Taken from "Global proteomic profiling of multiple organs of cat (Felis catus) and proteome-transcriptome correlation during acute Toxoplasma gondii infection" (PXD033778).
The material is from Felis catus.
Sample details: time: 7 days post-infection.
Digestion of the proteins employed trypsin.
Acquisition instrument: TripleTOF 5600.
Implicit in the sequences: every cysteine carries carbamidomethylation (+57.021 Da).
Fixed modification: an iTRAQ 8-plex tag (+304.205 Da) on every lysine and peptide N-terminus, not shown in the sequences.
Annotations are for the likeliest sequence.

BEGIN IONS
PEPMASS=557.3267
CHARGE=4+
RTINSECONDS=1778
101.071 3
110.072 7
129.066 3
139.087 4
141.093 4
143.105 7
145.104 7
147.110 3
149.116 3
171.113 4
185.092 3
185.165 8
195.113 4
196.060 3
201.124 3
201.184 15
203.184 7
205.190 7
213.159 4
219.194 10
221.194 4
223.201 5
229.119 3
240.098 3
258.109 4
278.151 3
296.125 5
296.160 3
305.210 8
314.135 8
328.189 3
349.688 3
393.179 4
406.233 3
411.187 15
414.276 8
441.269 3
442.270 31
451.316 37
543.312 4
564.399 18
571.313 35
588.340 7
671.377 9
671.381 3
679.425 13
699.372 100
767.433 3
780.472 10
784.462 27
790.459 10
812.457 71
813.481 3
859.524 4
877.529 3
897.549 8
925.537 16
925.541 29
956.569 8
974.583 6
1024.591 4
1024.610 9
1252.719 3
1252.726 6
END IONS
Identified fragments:
- b3, 699.372
- b4, 812.457
- y1, 451.316
- b2, 571.313
- b1, 442.270
- b5, 925.541
- a4, 784.462
- y2, 564.399
- int(DPPT), 411.187
- y3, 679.425
- y4, 780.472
- b6, 1024.610
- a3, 671.377
- intact tag, 305.210
- y6-18, 956.569
- int(LV-28), 185.165
- int(PTD), 314.135
- a5, 897.549
- a1, 414.276
- immonium H, 110.072
- y6, 974.583
- int(PTD-18), 296.125
- int(LV), 213.159
- y5-18, 859.524
- int(EQ), 258.109
- int(PP), 195.113
- int(EQ-18), 240.098
- int(LD-28), 201.124
- int(LD), 229.119
- int(PPT), 296.160
- y5, 877.529
- int(LVLD), 441.269
- b8, 1252.719
- int(VLD), 328.189
- int(PPT-18), 278.151
- immonium Q, 101.071
Candidate: HEQILVLDPPTDLK
Estimated confidence: 0.99
Bond coverage: 12 of 13 | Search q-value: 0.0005 | Protein: Vesicle-associated membrane protein-associated protein A (VAPA, A0ABI7WAV6)